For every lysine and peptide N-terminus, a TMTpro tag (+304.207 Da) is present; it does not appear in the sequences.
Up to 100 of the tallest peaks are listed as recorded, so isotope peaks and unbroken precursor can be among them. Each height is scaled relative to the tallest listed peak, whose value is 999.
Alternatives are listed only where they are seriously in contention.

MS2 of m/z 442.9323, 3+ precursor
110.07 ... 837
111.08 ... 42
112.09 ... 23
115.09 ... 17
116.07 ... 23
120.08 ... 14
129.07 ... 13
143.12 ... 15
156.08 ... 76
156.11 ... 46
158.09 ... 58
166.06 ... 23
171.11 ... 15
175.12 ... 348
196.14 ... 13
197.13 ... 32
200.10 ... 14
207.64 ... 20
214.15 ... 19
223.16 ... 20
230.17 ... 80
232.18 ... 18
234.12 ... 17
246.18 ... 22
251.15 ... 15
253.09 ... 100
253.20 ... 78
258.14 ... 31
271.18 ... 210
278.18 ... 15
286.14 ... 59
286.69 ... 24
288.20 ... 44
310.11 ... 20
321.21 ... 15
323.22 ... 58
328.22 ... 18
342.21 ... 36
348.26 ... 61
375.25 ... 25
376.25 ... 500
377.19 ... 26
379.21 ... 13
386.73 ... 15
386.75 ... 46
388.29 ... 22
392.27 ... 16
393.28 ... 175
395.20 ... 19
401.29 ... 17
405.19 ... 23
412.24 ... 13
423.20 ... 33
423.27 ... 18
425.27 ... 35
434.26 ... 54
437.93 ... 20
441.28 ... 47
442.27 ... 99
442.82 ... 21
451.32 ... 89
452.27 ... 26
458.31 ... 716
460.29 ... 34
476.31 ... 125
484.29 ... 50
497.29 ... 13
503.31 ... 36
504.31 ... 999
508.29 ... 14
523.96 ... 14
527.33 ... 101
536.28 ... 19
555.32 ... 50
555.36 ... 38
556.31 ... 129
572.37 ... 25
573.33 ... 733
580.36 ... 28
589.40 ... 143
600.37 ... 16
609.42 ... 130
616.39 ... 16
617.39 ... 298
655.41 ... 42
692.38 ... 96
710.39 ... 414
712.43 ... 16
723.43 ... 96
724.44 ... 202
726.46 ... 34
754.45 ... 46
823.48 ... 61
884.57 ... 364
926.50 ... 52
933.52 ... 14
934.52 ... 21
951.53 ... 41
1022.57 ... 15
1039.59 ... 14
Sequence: AQIHN[Deamidated]GILR 99%
Modified residues: deamidation on N5
Molecular formula: C52[13C]7H100N16[15N]2O16
Calculated monoisotopic mass: 1325.7740 Da
Mass error: +0.8 ppm
Intensity explained: 69%
Bonds covered: 8 of 8
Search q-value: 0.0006
Source protein: Basement membrane-specific heparan sulfate proteoglycan core protein (Hspg2, Q05793)
Order not fixed by the main ion series: none
Labelled peaks:
mz,ion
110.07,imm. H
111.08,imm. H isotope
112.09,imm. R-17
143.12,int GI-28
158.09,y1-17
171.11,int GI
175.12,y1
223.16,int IH-28
251.15,int IH
253.09,int HN[Deamidated]
271.18,y2-17
286.14,int N[Deamidated]GI
288.20,y2
310.11,int HN[Deamidated]G
348.26,a1
376.25,b1
379.21,int QIH
401.29,y3
412.24,y7^2
423.20,int IHN[Deamidated]G
441.28,y4-17
458.31,y4
476.31,a2
504.31,b2
556.31,y5-17
573.33,y5
589.40,a3
600.37,b3-17
617.39,b3
710.39,y6
726.46,a4
754.45,b4
823.48,y7
926.50,b6
934.52,y8-17
951.53,y8
1039.59,b7

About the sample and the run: The sample material stems from Mus musculus. Proteolysis was carried out with trypsin. MS instrument: Orbitrap Fusion Lumos.